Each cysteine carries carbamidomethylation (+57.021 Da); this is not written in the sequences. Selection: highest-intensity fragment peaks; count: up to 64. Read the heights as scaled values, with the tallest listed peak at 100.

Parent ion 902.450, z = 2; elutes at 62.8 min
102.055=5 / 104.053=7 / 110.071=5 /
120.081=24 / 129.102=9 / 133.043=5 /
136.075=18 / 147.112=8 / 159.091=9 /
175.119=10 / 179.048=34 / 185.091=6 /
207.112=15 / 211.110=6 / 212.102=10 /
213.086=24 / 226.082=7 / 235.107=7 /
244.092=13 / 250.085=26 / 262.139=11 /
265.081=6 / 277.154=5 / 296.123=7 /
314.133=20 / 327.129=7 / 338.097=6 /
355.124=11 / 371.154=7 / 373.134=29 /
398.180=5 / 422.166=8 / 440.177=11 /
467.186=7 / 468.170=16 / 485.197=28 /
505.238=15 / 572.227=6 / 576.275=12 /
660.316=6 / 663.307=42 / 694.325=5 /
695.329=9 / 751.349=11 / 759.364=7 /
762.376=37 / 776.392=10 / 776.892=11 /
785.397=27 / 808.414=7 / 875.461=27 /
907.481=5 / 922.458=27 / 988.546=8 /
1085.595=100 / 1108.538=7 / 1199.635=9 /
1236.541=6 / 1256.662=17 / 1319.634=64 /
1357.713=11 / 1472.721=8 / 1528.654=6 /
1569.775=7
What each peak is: immonium F (120.081); y1-H2O (129.102); y1 (147.112); immonium W (159.091); int(SP) (185.091); a2 (207.112); int(NP) (212.102); int(PN[Deamidated]) (213.086); b2 (235.107); y2 (262.139); int(PN[Deamidated]T-H2O) (296.123); int(PN[Deamidated]T) (314.133); int(PN[Deamidated]TG) (371.154); int(PN[Deamidated]TGN) (485.197); y4 (505.238); y5 (576.275); y6 (663.307); y7 (762.376); y15-H2O++ (776.392); y15-H2O++ 13C (776.892); y15++ (785.397); y8 (875.461); y9 (988.546); y10 (1085.595); y11 (1199.635); y12 (1256.662); y13 (1357.713); y14 (1472.721); y15 (1569.775)
Peptide candidates:
- FSPN[Deamidated]TGNPIIVSAGWDK (99%)
Mods: deamidation on N4 | Elemental formula: C82H122N20O26 | Calculated monoisotopic mass: 1802.8839 Da | Backbone bonds with an ion: 14 of 16 | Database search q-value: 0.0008 | Residues whose order the peaks leave open: F1-S2, G14-W15

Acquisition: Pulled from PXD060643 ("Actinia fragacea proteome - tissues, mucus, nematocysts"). The sample analysed here came from Actinia fragacea. Sample conditions: material: nematocysts; extract: SDT buffer protein extract, trypsin digest. Proteolysis: trypsin. Acquired on Q Exactive HF.